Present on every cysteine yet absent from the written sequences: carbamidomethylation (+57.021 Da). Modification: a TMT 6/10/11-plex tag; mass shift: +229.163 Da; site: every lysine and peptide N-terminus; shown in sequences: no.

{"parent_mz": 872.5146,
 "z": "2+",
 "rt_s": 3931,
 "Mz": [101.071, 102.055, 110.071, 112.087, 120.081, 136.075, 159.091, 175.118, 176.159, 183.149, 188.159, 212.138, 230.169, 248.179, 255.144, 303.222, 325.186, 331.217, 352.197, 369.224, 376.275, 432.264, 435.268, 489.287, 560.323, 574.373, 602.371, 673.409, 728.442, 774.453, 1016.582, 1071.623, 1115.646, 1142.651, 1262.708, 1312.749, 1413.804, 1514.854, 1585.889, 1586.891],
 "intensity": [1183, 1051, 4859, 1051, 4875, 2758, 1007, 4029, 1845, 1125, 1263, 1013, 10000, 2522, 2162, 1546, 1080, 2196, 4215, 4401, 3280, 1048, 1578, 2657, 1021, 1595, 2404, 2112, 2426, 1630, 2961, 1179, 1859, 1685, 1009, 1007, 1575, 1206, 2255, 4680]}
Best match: TTGIATIEVFLPPR
Estimated confidence: secure
PTMs: only the fixed ones
Calculated mass: 1743.0134 Da
Error: +0.7 ppm
Matched intensity: 65%
Bond coverage: 11 of 13
Source protein: NEDD8 ultimate buster 1 (NUB1, Q9Y5A7)
Position in protein: 79-92
Precursor neutral mass: 1743.015 Da
Residues the ladder does not order: I7-E8
Labelled peaks: 102.055 Imm-E | 112.087 Imm-R-NH3 | 120.081 Imm-F | 175.118 y1 | 230.169 tag ion | 255.144 y2-NH3 | 303.222 a1 | 331.217 b1 | 352.197 y3-NH3 | 369.224 y3 | 432.264 b2 | 489.287 b3 | 574.373 a4 | 602.371 b4 | 673.409 b5 | 728.442 y6 | 774.453 b6 | 1016.582 b8 | 1071.623 y9 | 1115.646 b9 | 1142.651 y10 | 1262.708 b10 | 1312.749 y12 | 1413.804 y13

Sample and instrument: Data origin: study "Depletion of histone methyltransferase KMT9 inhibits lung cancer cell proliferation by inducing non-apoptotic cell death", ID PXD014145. Sample from Homo sapiens. Conditions of this sample: strain: A549; material: cells; time: 3 days after transfection; medium: DMEM with 10% fetal calf serum; mixed conditions: siControl and siKMT9alpha knock-down, 4 replicates each. The digesting enzyme was trypsin. Peptides were fragmented with HCD and the spectra were recorded on Q Exactive.